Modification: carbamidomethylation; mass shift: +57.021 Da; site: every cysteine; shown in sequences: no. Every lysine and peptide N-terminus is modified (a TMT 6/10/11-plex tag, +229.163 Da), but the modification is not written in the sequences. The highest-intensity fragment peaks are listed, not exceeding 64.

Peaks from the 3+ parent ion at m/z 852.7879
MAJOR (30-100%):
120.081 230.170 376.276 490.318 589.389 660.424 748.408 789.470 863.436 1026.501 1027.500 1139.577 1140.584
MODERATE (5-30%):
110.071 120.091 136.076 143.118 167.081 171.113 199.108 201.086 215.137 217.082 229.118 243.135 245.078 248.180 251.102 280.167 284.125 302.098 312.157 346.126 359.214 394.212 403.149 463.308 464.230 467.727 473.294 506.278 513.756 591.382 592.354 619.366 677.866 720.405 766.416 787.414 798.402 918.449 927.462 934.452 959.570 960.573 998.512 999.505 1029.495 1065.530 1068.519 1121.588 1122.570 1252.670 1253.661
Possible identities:
* EFLEN[+0.9840]YLLTDEGLEAVNK (99%)
Mods: deamidation on N5; Formula: C110[13C]8H184N22[15N]2O38; Mass error: +0.2 ppm; Cleavages seen: 14 of 17; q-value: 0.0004; Protein match: Maltose/maltodextrin-binding periplasmic protein (malE, P0AEX9); Protein's organism: Escherichia coli; Measured neutral mass: 2555.342 Da; Order not fixed by the main ion series: T9-E11, G12-L13
Explained peaks: y1 +K (376.276) | y2 +N (490.318) | y3 +V (589.389) | y4 +A (660.424) | y5 +E (789.470) | y7 +GL (959.570) | b1 +E (359.214) | b2 +F (506.278) | b3 +L (619.366) | b4 +E (748.408) | b5 +N[+0.9840] (863.436) | b6 +Y (1026.501) | b7 +L (1139.577) | b8 +L (1252.670) | y2-NH3 (473.294) | b7-NH3 (1122.570) | int(GL-CO) (143.118) | int(GL) (171.113) | int(EA) (201.086) | int(LT) (215.137) | int(TD) (217.082) | int(LE) (243.135) | int(EN[+0.9840]) (245.078) | int(DEG) (302.098) | int(TDE) (346.126) | int(TDEG) (403.149) | immonium F (120.081) | immonium Y (136.076) | intact tag (230.170) | y7 13C (960.573) | b6 13C (1027.500) | b7 13C (1140.584)

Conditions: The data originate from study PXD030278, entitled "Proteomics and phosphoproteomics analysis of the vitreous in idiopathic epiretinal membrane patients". Organism: Homo sapiens. Experimental condition: material: vitreous humor. Proteins were digested with trypsin. Acquisition details: instrument Orbitrap Exploris 480, fragmentation HCD.